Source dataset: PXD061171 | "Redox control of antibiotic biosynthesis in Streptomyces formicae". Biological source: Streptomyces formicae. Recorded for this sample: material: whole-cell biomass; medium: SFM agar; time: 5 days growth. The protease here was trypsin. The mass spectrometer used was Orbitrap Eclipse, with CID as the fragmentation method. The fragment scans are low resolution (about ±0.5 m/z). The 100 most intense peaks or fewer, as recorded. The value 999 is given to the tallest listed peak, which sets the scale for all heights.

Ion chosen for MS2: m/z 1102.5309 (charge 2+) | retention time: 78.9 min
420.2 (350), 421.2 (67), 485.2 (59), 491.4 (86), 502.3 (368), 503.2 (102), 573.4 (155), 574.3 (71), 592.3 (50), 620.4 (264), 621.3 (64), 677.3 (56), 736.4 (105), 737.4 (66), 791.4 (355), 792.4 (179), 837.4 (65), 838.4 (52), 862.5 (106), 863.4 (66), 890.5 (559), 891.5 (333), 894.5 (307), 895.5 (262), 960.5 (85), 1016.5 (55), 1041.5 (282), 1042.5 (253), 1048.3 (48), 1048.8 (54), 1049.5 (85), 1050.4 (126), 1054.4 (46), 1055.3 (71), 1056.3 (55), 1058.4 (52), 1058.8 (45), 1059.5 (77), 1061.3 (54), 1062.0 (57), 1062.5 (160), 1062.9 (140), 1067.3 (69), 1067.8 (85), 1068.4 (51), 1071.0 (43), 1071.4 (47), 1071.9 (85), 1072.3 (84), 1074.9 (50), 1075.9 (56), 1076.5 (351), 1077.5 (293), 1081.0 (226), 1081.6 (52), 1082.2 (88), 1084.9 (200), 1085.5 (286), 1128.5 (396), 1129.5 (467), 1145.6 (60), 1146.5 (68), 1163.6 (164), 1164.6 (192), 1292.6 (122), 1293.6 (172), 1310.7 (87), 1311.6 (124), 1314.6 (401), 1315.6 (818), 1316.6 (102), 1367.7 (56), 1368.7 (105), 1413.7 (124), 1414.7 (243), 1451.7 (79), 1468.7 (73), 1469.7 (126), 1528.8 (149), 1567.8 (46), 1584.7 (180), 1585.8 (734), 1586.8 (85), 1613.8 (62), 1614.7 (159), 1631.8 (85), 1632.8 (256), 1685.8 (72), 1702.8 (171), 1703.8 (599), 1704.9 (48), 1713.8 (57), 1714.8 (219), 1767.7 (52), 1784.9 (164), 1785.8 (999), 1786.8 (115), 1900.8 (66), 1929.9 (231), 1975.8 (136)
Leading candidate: [TMTpro]-DAEGNVWSFGTYAPETR
How sure: 0.99
Molecular formula: C92[13C]7H143N23[15N]2O32
Calculated mass: 2203.0507 Da
Intensity explained: 46%
Bond coverage: 13 of 16
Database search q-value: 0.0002
Taxon: Streptomyces formicae
Observed mass: 2203.047 Da
Stretches of unproven order: P14-R17
Marked peaks: b1 420.2 | b1 isotope 421.2 | y4-NH3 485.2 | b2 491.4 | y4 502.3 | y4 isotope 503.2 | y5 573.4 | y5 isotope 574.3 | a3 592.3 | b3 620.4 | b3 isotope 621.3 | b4 677.3 | y6 736.4 | y6 isotope 737.4 | b5 791.4 | b5 isotope 792.4 | y7 837.4 | a6 862.5 | b6 890.5 | b6 isotope 891.5 | y8 894.5 | y9 1041.5 | b7-NH3 1059.5 | b7 1076.5 | b7 isotope 1077.5 | y10 1128.5 | b8-H2O 1145.6 | b8-NH3 1146.5 | b8 1163.6 | b9-H2O 1292.6 | b9-NH3 1293.6 | b9 1310.7 | y11 1314.6 | b10 1367.7 | y12 1413.7 | b11-NH3 1451.7 | b11 1468.7 | y14-NH3 1567.8 | y14 1584.7 | b12-H2O 1613.8 | b12-NH3 1614.7 | b12 1631.8 | b13-NH3 1685.8 | b13 1702.8 | y15 1713.8 | y16-NH3 1767.7 | y16 1784.9